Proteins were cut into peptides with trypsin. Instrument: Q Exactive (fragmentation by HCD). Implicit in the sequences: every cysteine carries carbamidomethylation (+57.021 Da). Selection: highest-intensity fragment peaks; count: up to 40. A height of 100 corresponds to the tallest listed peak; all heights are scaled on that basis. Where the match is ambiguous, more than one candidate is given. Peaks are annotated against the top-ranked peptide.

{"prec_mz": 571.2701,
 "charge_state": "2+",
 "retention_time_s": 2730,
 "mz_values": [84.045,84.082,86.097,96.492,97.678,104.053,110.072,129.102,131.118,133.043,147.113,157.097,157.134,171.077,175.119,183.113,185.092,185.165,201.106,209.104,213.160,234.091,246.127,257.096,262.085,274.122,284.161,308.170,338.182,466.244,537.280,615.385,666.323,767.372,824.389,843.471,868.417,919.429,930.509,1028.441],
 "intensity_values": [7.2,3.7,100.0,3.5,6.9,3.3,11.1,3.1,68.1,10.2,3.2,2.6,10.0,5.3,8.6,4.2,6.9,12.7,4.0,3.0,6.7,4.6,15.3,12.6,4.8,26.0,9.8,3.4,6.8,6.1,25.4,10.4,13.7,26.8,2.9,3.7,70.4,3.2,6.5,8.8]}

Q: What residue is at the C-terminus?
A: Arginine, i.e. R.

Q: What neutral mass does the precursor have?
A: 1140.526 Da, from (m/z − 1.00728) × 2.

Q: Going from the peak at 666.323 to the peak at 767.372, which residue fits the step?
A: A gap of 101.049 fits threonine (T), residue mass 101.048.

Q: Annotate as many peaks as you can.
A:
175.12: y1+
338.18: y2+
466.24: y3+
537.28: y4+
666.32: y5+
767.37: y6+
868.42: y7+
1028.44: y8+
274.12: b2+
246.13: a2+
234.09: internal-CT-CO
262.09: internal-CT
84.05: immonium E-H2O
86.10: immonium L/I
133.04: immonium C(cam)

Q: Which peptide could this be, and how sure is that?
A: LCTTEAQYR, confident

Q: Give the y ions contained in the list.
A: y1, y2, y3, y4, y5, y6, y7 and y8.

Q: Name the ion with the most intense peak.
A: The peak at m/z 86.097 is the ion immonium L/I, which here means the immonium ion of leucine or isoleucine.

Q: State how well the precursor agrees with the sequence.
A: The calculated m/z is 571.2690, so the error is +2.0 ppm.

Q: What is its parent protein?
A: Mitochondrial small ribosomal subunit Rsm22 (LtaPh_2403200, A0A640KIN5, Leishmania tarentolae), residues 619 to 627.